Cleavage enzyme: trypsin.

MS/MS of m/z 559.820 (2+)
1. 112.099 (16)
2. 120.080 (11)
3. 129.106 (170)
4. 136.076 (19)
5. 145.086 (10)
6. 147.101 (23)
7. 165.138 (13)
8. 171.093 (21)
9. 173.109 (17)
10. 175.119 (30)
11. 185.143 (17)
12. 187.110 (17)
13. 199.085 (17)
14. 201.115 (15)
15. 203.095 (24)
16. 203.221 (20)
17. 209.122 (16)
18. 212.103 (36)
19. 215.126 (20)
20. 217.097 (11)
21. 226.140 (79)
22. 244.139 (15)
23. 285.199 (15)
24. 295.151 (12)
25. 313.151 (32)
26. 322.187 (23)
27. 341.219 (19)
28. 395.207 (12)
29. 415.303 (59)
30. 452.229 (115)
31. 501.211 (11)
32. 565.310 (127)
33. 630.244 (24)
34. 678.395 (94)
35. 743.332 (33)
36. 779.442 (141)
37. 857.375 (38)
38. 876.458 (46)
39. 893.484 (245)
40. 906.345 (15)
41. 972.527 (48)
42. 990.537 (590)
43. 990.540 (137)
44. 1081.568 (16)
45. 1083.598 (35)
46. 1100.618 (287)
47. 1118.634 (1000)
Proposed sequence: KPNTLIGYGR (99%)
Calculated monoisotopic mass: 1117.6244 Da | Matched intensity: 66% | Cleavages seen: 8 of 9 | Measured neutral mass: 1117.625 Da
Peak annotations: 1118.63 prec, 990.54 y(9), 893.48 y(8), 779.44 y(7), 565.31 y(5), 452.23 y(4), 678.40 y(6), 972.53 y(9)-H2O, 876.46 y(8)-NH3, 313.15 int PNT, 175.12 y(1), 322.19 b(3)-H2O, 136.08 imm Y, 395.21 y(3)